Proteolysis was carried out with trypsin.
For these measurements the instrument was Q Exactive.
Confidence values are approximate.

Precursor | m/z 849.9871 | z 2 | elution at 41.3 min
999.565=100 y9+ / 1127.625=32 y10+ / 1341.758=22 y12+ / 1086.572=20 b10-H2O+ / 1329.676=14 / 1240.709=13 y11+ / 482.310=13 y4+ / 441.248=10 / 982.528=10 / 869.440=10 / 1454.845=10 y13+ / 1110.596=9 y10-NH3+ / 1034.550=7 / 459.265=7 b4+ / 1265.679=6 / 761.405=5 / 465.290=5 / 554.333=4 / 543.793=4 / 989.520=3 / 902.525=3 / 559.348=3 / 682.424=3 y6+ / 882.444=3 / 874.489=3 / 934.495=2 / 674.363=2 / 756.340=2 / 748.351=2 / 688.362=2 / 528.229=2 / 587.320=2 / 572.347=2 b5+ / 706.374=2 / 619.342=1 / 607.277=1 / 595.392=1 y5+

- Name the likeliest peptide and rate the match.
  MIITLQPGYSIPPLR
Chance of being right: 99%

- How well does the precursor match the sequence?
  The theoretical value, m/z 849.9842, yields a relative error of +3.4 ppm.